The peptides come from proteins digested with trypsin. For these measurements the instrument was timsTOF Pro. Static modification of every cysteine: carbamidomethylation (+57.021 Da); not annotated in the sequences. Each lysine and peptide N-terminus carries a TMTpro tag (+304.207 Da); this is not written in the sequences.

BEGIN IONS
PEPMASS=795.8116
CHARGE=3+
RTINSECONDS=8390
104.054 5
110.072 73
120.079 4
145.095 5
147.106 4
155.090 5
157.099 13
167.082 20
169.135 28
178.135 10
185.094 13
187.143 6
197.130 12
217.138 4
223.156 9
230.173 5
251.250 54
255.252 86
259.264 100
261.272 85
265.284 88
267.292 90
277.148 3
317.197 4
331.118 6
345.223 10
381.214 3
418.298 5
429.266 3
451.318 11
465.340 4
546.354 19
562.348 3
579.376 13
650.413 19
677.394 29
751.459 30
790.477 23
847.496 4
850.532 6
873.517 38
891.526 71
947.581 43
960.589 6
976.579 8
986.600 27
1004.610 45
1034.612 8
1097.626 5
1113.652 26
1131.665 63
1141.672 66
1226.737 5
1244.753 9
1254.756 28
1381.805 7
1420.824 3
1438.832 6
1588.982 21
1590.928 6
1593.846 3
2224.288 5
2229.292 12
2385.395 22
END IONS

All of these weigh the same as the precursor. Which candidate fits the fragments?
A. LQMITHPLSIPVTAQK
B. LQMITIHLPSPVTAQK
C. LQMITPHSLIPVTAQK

B; LQMITIHLPSPVTAQK.

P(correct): 0.99
Identified fragments: immonium M = 104.054, immonium H = 110.072, y3-17(2+) = 317.197, PSPV internal = 381.214, b1 = 418.298, y1 = 451.318, b2 = 546.354, y2-17 = 562.348, y2 = 579.376, y3 = 650.413, b3 = 677.394, y4 = 751.459, b4 = 790.477, y5 = 850.532, b5-18 = 873.517, b5 = 891.526, y6 = 947.581, b6-18 = 986.600, b6 = 1004.610, y7 = 1034.612, y8-18 = 1113.652, y8 = 1131.665, b7 = 1141.672, y9-18 = 1226.737, y9 = 1244.753, b8 = 1254.756, y10 = 1381.805, b10-18 = 1420.824, b10 = 1438.832, precursor = 2385.395